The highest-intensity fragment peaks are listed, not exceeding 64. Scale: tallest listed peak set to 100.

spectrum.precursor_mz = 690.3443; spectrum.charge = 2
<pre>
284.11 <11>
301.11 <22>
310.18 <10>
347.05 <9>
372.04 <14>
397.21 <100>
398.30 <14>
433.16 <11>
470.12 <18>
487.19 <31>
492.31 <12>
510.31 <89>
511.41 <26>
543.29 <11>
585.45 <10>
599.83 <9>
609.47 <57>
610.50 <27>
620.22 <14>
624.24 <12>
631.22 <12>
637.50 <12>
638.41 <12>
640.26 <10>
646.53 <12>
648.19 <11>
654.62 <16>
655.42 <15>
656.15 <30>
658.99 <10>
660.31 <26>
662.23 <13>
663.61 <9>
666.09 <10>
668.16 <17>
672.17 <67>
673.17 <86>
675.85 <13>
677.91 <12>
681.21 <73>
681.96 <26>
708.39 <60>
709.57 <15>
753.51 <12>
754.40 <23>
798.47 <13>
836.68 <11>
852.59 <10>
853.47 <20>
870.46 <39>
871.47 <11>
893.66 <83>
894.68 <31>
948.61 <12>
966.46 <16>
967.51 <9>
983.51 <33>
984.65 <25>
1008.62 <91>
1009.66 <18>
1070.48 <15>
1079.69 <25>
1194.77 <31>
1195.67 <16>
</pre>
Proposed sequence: ANDADGQVVLSYK
Assignment confidence: very strong
Mods: none
Chemical formula: C59H94N16O22
Theoretical neutral mass: 1378.6729 Da
Mass error: +0.9 ppm
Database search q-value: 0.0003
Protein: Small subunit ribosomal protein S1 (SAMN02745229_03722, A0A1M6EGE7)
Protein positions: 79-91
Precursor neutral mass: 1378.674 Da
Stretches of unproven order: A1-N2, Y12-K13
Peak assignments: [(284.11, "b3-17"), (301.11, "b3"), (310.18, "y2"), (372.04, "b4"), (397.21, "y3"), (398.30, "y3 isotope"), (470.12, "b5-17"), (487.19, "b5"), (492.31, "y4-18"), (510.31, "y4"), (511.41, "y4 isotope"), (609.47, "y5"), (610.50, "y5 isotope"), (672.17, "b7"), (681.21, "prec-18^2+"), (708.39, "y6"), (709.57, "y6 isotope"), (754.40, "b8-17"), (836.68, "y7"), (853.47, "b9-17"), (870.46, "b9"), (871.47, "b9 isotope"), (893.66, "y8"), (894.68, "y8 isotope"), (966.46, "b10-17"), (967.51, "b10-17 isotope"), (983.51, "b10"), (984.65, "b10 isotope"), (1008.62, "y9"), (1009.66, "y9 isotope"), (1070.48, "b11"), (1079.69, "y10"), (1194.77, "y11"), (1195.67, "y11 isotope")]

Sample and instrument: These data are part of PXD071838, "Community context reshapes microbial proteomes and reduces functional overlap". Protease for the digest: trypsin. The experiment used CID for fragmentation. Fragments were measured at unit resolution, so match them within 0.5 m/z.